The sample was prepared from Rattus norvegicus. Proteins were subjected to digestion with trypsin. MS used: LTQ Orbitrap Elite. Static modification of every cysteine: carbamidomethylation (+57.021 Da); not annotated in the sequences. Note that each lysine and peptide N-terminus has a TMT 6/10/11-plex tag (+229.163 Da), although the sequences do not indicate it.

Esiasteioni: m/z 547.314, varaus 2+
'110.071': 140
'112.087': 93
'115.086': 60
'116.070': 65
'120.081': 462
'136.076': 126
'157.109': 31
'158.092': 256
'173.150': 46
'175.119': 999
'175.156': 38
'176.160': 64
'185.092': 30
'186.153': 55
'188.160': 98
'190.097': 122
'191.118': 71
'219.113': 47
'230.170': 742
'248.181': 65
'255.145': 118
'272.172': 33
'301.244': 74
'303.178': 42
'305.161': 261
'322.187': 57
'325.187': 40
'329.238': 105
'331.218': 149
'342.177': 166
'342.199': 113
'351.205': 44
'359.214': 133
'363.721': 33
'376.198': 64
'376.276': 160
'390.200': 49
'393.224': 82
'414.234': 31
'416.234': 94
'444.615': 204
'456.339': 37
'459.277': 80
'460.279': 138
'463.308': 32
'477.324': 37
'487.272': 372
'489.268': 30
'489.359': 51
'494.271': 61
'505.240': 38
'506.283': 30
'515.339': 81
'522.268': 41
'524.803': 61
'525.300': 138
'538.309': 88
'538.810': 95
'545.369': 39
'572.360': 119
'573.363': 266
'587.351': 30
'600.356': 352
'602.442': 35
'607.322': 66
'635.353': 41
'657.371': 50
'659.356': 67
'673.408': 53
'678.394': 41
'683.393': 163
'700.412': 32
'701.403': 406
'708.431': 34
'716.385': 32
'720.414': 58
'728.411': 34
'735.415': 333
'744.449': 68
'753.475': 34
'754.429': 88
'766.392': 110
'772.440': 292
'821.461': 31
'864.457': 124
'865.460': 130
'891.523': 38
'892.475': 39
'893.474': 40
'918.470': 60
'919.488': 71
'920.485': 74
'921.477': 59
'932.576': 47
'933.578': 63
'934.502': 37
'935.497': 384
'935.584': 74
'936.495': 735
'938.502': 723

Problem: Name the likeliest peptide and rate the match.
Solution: EGALTAFR
Conf.: near certain

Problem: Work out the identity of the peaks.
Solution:
mz,ion
112.087,Imm-R-NH3
120.081,Imm-F
157.109,y1-H2O
158.092,y1-NH3
175.119,y1
230.170,tag ion
305.161,y2-NH3
322.187,y2
331.218,a1
359.214,b1
376.198,y3-NH3
393.224,y3
416.234,b2
459.277,a3
487.272,b3
494.271,y4
538.309,precursor-H2O 2+
538.810,precursor-H2O 2+ 13C
572.360,a4
600.356,b4
673.408,a5
678.394,y6
683.393,b5-H2O
701.403,b5
735.415,y7
744.449,a6
754.429,b6-H2O
772.440,b6